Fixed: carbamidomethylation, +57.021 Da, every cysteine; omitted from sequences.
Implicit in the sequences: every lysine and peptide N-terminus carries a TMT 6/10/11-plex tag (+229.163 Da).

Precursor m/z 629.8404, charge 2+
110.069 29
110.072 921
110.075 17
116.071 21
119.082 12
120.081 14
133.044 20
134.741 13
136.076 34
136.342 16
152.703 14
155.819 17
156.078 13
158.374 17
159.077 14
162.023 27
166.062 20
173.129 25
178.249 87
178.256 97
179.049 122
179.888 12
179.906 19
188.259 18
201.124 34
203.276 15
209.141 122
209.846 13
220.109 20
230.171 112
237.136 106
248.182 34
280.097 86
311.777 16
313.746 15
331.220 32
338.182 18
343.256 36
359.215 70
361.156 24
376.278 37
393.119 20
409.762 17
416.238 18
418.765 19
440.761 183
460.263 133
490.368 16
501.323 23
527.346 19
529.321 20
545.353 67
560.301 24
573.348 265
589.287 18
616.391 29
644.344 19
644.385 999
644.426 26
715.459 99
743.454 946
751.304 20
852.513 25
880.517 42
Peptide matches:
1. ETIAVHVTC - firm
Elemental formula: C51[13C]4H92N13[15N]O17S; Calculated mass: 1257.6590 Da; Intensity explained: 82%; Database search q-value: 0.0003; From protein: D-lactate dehydrogenase (cytochrome) (Dhaf_3228, B8G1J4); Position in protein: 873-881; Residues whose order the peaks leave open: none
Peak identities:
179.049 → y1
280.097 → y2
359.215 → b1
460.263 → b2
573.348 → b3
644.385 → b4
743.454 → b5
880.517 → b6
440.761 → b6 2+
361.156 → y3-H2O
331.220 → a1
545.353 → a3
616.391 → a4
715.459 → a5
173.129 → int. VT-CO
201.124 → int. VT
209.141 → int. VH-CO
237.136 → int. VH
338.182 → int. HVT
110.072 → Imm-H
133.044 → Imm-C(cam)
230.171 → intact tag

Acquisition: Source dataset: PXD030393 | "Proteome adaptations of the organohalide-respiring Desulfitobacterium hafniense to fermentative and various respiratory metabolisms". The material is from Desulfitobacterium hafniense DCB-2. Proteolysis was carried out with trypsin. Data were collected with HCD fragmentation on Orbitrap Fusion Lumos.